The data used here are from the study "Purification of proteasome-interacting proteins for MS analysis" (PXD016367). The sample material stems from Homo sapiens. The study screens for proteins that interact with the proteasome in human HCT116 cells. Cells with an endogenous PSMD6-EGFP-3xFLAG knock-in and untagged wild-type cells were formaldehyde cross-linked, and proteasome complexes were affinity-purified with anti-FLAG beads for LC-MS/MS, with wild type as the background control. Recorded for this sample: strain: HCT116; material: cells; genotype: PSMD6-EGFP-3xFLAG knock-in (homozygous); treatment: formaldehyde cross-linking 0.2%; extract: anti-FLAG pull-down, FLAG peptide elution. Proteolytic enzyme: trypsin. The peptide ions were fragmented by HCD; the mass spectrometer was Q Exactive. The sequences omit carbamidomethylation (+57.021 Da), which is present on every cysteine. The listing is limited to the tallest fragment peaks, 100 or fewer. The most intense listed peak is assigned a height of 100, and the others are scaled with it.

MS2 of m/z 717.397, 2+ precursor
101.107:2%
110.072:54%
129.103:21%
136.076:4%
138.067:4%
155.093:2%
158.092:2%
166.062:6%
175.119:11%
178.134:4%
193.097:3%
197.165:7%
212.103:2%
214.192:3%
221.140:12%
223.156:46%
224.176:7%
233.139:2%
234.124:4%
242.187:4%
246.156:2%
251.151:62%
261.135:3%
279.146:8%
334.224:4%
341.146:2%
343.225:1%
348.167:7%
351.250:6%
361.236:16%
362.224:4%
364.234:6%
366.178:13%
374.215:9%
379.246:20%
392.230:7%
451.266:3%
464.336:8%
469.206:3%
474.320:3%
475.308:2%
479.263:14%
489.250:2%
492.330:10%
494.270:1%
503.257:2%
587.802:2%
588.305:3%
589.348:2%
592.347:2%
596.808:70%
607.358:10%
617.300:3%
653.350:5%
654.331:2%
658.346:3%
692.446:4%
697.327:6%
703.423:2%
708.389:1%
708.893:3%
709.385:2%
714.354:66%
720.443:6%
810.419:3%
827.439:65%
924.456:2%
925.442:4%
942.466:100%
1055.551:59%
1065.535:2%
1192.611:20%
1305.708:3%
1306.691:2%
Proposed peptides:
1. KIHIDLPNEQAR [very high, 99%]
Elemental formula: C62H104N20O19 | Cleavages seen: 11 of 11 | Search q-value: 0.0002 | Source protein: 26S proteasome regulatory subunit 10B (PSMC6, P62333) | Protein positions: 298-309 | Species: Homo sapiens | Observed mass: 1432.779 Da | Residues the ladder does not order: none
Peak assignments: 175.119 -> y1+, 246.156 -> y2+, 374.215 -> y3+, 503.257 -> y4+, 617.300 -> y5+, 714.354 -> y6+, 827.439 -> y7+, 942.466 -> y8+, 1055.551 -> y9+, 1192.611 -> y10+, 596.808 -> y10++, 653.350 -> y11++, 242.187 -> b2+, 379.246 -> b3+, 492.330 -> b4+, 607.358 -> b5+, 720.443 -> b6+, 158.092 -> y1-NH3+, 697.327 -> y6-NH3+, 810.419 -> y7-NH3+, 924.456 -> y8-H2O+, 925.442 -> y8-NH3+, 587.802 -> y10-H2O++, 224.176 -> b2-H2O+, 361.236 -> b3-H2O+, 362.224 -> b3-NH3+, 474.320 -> b4-H2O+, 475.308 -> b4-NH3+, 589.348 -> b5-H2O+, 101.107 -> a1+, 214.192 -> a2+, 351.250 -> a3+, 464.336 -> a4+, 692.446 -> a6+, 708.389 -> p-H2O++, 212.103 -> internal-PN, 223.156 -> internal-IH-CO, 251.151 -> internal-IH, 341.146 -> internal-PNE, 364.234 -> internal-IHI, 366.178 -> internal-HID, 469.206 -> internal-PNEQ, 479.263 -> internal-IHID, 110.072 -> immonium H, 588.305 -> y10-H2O++ M+1